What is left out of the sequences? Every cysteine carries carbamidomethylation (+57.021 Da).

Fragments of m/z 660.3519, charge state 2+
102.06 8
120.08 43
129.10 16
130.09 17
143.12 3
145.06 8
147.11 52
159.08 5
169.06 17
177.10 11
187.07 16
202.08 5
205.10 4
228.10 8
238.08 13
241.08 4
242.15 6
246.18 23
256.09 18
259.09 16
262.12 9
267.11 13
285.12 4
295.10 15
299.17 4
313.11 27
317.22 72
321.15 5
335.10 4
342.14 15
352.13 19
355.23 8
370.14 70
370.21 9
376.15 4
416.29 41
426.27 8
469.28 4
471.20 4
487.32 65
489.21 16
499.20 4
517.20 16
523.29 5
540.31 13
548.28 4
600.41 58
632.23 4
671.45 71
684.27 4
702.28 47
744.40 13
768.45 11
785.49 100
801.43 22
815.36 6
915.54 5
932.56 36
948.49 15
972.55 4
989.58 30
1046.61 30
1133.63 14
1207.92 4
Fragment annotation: y1 +K (147.11), y2 +V (246.18), y3 +A (317.22), y4 +V (416.29), y5 +A (487.32), y6 +L (600.41), y7 +A (671.45), y8 +N (785.49), y9 +F (932.56), y10 +G (989.58), y12 +SG (1133.63), b2 +EG (187.07), y1-H2O (129.10), y1-NH3 (130.09), y8-NH3 (768.45), y9-NH3 (915.54), y10-NH3 (972.55), b2-H2O (169.06), b3-H2O (256.09), b4-H2O (313.11), b5-H2O (370.14), b6-H2O (517.20), b7-NH3 (632.23), b8-H2O (702.28), a1 (102.06), a2 (159.08), int(GS) (145.06), int(GF-CO) (177.10), int(GSG) (202.08), int(GF) (205.10), int(AVA) (242.15), int(FN) (262.12), int(NAL) (299.17), int(ALAV) (355.23), int(NALA) (370.21), imm F (120.08)
Interpretation: EGSGGFNALAVAVK
Chance of being right: 0.99
Chemical formula: C58H94N16O19
Error: +0.9 ppm
Intensity explained: 78%
Bonds covered: 11 of 13
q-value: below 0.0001
Protein's organism: Sordaria macrospora
Probable second peptide in the scan: EEIFGPVCAVAK/2 at m/z 660.33, with b2 (259.09), y5 (548.28), y7 (744.40), y8 (801.43), y9 (948.49)

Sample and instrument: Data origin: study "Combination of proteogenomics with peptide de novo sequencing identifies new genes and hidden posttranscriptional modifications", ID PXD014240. The sample comes from Sordaria macrospora. The sample: strain: R19027 (wild type); genotype: wild type; genome: PRJNA391581; material: mycelium; time: 7 days; medium: BMM liquid medium; method: trypsin digestion, pH 8. enzyme=trypsin.